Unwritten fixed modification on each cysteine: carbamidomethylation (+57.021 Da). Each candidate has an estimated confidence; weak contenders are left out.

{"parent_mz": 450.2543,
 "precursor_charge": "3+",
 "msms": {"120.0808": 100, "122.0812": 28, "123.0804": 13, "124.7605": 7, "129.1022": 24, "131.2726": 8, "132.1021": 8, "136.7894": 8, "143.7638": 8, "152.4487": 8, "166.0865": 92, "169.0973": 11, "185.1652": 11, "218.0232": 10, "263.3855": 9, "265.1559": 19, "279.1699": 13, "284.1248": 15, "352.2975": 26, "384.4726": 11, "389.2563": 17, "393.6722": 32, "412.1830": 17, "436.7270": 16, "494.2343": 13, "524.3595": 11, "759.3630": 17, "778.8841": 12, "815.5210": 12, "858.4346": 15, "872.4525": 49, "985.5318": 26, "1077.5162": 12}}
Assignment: KKNGSEDILVVF (prob. 99%)
PTMs: none | Theoretical neutral mass: 1347.7398 Da | Precursor error: +0.9 ppm | Bonds covered: 6 of 11 | Protein's organism: Caenorhabditis elegans | Cleavage: one end was not made by the enzyme
Marked peaks: 120.0808 [imm. F] | 129.1022 [b2 2+] | 166.0865 [y1] | 265.1559 [y2] | 436.7270 [b8 2+] | 759.3630 [b7] | 872.4525 [b8] | 985.5318 [b9]

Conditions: The biological source of the sample is Caenorhabditis elegans. Sample conditions: strain: syp-4::ha(ie29); gfp::cosa-1(meIs8); genotype: HA-tagged SYP-4, GFP-tagged COSA-1; material: meiotic nuclei from germline; time: young adult (48 hours after L1); medium: peptone-enriched nematode growth medium with E. coli OP50; treatment: bait: anti-HA antibody (SYP-4::HA); extract: anti-HA immunoprecipitation, in-gel digestion. Protease: chymotrypsin.